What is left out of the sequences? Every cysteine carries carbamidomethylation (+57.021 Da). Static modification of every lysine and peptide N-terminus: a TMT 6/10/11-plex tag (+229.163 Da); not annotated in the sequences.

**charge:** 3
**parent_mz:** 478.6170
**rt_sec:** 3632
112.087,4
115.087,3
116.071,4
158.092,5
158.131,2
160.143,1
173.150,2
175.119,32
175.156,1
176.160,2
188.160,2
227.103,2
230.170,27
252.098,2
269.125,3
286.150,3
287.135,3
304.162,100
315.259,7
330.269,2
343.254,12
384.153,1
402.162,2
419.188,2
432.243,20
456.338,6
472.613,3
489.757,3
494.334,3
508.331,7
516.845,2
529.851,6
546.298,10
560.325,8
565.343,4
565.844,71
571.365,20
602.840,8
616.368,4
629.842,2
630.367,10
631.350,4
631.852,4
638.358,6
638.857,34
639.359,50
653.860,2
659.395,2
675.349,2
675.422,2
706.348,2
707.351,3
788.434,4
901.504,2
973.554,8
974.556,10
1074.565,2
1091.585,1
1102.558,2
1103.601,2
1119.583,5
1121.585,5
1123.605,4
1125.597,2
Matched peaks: 175.119 [y1 +R], 304.162 [y2 +E], 419.188 [y3 +D], 432.243 [y5++ +SK], 489.757 [y6++ +D], 1091.585 [y7 +L], 546.298 [y7++], 343.254 [b1 +I], 456.338 [b2 +L], 571.365 [b3 +D], 508.331 [b5++ +SK], 565.844 [b6++ +D], 630.367 [b7++ +E], 158.092 [y1-NH3], 286.150 [y2-H2O], 287.135 [y2-NH3], 402.162 [y3-NH3], 1074.565 [y7-NH3], 315.259 [a1], 472.613 [precursor-H2O+++], 560.325 [internal DSK], 675.349 [internal DSKD], 112.087 [imm. R-NH3], 230.170 [cleaved tag]
Match: ILDSKDER [confident]
PTMs: only the fixed ones
Formula: C56[13C]8H110N14[15N]2O20
Intensity explained: 63%
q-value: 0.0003
Order not fixed by the main ion series: S4-K5

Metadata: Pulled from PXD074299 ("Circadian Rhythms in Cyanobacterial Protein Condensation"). Organism(s): Synechococcus elongatus PCC 7942 = FACHB-805. Conditions of this sample: strain: PCC 7942; time: dawn; extract: insoluble pellet fraction. Protein digestion was performed with trypsin. Tandem mass spectra were obtained on Orbitrap Fusion Lumos by means of HCD fragmentation.